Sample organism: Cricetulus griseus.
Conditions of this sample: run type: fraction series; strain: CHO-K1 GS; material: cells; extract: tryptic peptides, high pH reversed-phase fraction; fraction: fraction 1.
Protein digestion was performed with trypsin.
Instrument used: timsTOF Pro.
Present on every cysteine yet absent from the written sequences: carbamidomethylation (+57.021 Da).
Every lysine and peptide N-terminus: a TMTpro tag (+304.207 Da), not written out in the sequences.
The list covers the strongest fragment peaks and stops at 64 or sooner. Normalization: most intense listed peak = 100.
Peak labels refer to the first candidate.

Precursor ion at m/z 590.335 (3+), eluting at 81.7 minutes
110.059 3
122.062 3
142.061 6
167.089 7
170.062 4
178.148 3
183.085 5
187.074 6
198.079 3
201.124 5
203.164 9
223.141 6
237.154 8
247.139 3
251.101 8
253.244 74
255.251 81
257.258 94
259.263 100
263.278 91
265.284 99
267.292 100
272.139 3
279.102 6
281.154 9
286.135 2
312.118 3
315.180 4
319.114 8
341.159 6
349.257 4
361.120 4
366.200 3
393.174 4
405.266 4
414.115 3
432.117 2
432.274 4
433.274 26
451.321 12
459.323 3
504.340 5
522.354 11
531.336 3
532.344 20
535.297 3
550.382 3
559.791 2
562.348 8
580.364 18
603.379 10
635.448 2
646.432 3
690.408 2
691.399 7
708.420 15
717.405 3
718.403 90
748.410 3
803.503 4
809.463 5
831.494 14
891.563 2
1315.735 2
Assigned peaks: 451.321 -> y1; 580.364 -> y2; 708.420 -> y3; 809.463 -> y4; 433.274 -> b1; 532.344 -> b2; 603.379 -> b3; 718.403 -> b4; 831.494 -> b5; 562.348 -> y2-H2O; 690.408 -> y3-H2O; 691.399 -> y3-NH3; 504.340 -> a2
Sequence: QVADLETQEK
Certainty: secure, 99%
Lower-ranked matches: nothing close
Modifications: only the fixed ones
Formula: C64[13C]14H131N15[15N]4O26
Calculated mass: 1767.9864 Da
Share of listed intensity explained: 22%
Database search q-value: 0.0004